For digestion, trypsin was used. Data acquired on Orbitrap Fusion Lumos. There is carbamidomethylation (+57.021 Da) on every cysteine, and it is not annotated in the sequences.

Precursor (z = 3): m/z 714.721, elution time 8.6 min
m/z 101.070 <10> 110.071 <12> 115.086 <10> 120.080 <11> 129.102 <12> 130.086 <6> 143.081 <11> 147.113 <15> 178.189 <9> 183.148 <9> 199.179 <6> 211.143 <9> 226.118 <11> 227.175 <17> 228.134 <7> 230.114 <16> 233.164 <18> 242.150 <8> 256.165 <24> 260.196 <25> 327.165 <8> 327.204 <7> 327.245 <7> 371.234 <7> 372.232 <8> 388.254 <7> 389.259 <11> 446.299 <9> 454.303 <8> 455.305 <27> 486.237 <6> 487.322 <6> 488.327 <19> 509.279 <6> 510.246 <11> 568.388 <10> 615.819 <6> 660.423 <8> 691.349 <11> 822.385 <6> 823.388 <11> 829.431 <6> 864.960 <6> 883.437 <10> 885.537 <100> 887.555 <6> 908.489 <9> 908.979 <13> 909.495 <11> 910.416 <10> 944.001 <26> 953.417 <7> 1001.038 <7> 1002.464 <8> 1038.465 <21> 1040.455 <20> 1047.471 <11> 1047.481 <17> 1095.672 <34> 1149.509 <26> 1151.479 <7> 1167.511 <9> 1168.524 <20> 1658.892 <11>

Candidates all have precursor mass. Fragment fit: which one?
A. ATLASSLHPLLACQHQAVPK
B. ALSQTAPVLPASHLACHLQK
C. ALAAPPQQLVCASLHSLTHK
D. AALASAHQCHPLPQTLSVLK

D
Matched fragment ions of the b and y series: 2 for A, 2 for B, 5 for C and 15 for D.

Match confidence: very strong
Fragment matches: imm Q at 101.070, imm H at 110.071, a2 at 115.086, y1-H2O at 129.102, y1-NH3 at 130.086, b2 at 143.081, y1 at 147.113, PL-CO internal at 183.148, PL internal at 211.143, PQ internal at 226.118, QT internal at 230.114, b3 at 256.165, y2 at 260.196, PQT internal at 327.165, b4 at 327.204, y4 at 446.299, y6 at 660.423, y14++ at 829.431, y15++ at 864.960, b17-H2O++ at 883.437, y8 at 885.537, y16++ at 908.489, b9 at 910.416, y17++ at 944.001, b10 at 1047.481, y10 at 1095.672